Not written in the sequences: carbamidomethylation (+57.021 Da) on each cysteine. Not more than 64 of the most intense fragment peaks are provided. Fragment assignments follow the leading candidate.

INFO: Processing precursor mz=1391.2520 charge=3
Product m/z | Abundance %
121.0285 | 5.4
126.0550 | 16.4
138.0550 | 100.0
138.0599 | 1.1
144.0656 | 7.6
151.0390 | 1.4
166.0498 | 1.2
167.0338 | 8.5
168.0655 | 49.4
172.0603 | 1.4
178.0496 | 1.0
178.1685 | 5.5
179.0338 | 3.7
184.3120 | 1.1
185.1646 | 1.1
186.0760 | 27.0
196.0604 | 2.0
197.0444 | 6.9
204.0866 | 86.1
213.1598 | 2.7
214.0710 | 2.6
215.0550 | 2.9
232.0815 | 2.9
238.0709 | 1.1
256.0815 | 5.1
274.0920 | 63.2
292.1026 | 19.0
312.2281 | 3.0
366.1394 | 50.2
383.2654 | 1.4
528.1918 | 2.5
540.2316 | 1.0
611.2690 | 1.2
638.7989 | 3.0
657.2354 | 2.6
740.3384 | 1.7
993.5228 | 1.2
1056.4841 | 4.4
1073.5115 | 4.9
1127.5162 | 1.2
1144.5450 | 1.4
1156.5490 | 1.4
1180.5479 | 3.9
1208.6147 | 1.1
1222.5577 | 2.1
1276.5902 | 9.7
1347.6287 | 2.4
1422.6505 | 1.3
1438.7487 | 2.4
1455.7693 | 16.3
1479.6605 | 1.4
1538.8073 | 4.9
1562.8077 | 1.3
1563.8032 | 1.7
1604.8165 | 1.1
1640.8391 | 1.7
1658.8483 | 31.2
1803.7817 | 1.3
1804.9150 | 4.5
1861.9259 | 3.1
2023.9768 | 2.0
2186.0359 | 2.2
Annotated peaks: {"1073.51": "y10", "1144.55": "y11 +A", "213.16": "b2 +VL", "312.23": "b3 +V", "383.27": "b4 +A", "993.52": "b10", "1208.61": "b12 +NT", "1056.48": "y10-17", "1127.52": "y11-17", "185.16": "a2", "138.06": "oxonium HexNAc fragment", "144.07": "oxonium HexNAc fragment", "168.07": "oxonium HexNAc-2H2O", "186.08": "oxonium HexNAc-H2O", "204.09": "oxonium HexNAc", "274.09": "oxonium NeuAc-H2O", "292.10": "oxonium NeuAc", "366.14": "oxonium HexHexNAc", "528.19": "oxonium Hex2HexNAc", "657.24": "oxonium HexHexNAcNeuAc", "1455.77": "Y0", "1658.85": "Y1", "1804.92": "Y1+Fuc", "1861.93": "Y2", "2023.98": "Y3", "2186.04": "Y4", "540.23": "int PPSEE", "611.27": "int PPSEEA"}
Likeliest peptide: VLVAPPSEEAN(HexNAc5Hex6Fuc1NeuAc2)TTK
Confidence: fairly high
Chemical formula: C167H275N23O98 | Share of listed intensity explained: 82% | Bond coverage: 5 of 13 | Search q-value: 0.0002 | Protein match: Excitatory amino acid transporter 2 (Slc1a2, P43006) | Protein positions: 195-208 | Protein's organism: Mus musculus | Stretches of unproven order: V1-L2, P5-A10, N11-T12, T13-K14

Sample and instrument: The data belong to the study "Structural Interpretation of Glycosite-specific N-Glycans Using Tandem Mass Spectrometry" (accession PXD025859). The sample: organism: Mus musculus; material: brain; treatment: untreated; extract: C18 desalting, MAX then HILIC glycopeptide enrichment. The proteins were cleaved with trypsin. MS instrument: Orbitrap Fusion Lumos | fragmentation: HCD.